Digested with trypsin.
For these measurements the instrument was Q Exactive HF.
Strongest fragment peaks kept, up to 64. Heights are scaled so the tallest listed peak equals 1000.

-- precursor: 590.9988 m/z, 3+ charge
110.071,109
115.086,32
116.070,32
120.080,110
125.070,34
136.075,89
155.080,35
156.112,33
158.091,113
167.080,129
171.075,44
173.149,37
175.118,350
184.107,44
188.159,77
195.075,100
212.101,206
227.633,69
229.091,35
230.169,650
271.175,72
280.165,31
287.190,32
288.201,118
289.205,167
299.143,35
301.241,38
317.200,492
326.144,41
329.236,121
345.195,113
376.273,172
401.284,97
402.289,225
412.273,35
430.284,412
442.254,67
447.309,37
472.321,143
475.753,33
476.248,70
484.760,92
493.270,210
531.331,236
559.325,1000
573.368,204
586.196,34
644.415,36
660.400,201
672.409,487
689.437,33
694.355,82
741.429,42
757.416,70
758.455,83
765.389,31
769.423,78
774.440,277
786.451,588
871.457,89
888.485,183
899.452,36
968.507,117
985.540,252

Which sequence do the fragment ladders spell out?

The precursor appears at m/z 590.9988 with charge 3+; its neutral mass is 1769.975 Da.

y-ion ladder, read starting at the C-terminus, from H2O plus a proton (19.018):
y1 175.118: +156.100 = R
y2 288.201: +113.083 = L/I
y3 401.284: +113.083 = L/I
y4 472.321: +71.037 = A
y5 573.368: +101.047 = T
y6 660.400: +87.032 = S
y7 774.440: +114.040 = N
y8 888.485: +114.045 = N
y9 985.540: +97.055 = P
From the last y ion to the intact peptide (MH+): 785.44 = residues left unassigned

b ladder (N-terminus first), start = proton (1.007):
b1 317.200: +316.193 = S with the terminal +229.16
b2 430.284: +113.084 = L/I
b3 559.325: +129.041 = E
b4 672.409: +113.084 = L/I
b5 786.451: +114.042 = N

Peptide matched to the spectrum: (tmt)-SLELNPNNSTALLR, computed mass 1769.984 Da. Telling L from I takes more than these masses.

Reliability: almost certain, 99%
Ion assignments: 158.091 is y1-NH3 | 175.118 is y1 | 184.107 is int(NP-CO) | 212.101 is int(NP) | 229.091 is int(NN) | 230.169 is tag ion | 271.175 is y2-NH3 | 287.190 is y5 2+ | 288.201 is y2 | 289.205 is a1 | 317.200 is b1 | 326.144 is int(NPN) | 401.284 is y3 | 402.289 is a2 | 412.273 is b2-H2O | 430.284 is b2 | 472.321 is y4 | 484.760 is y9-NH3 2+ | 493.270 is y9 2+ | 531.331 is a3 | 559.325 is b3 | 573.368 is y5 | 644.415 is a4 | 660.400 is y6 | 672.409 is b4 | 757.416 is y7-NH3 | 758.455 is a5 | 769.423 is b5-NH3 | 774.440 is y7 | 786.451 is b5 | 871.457 is y8-NH3 | 888.485 is y8 | 968.507 is y9-NH3 | 985.540 is y9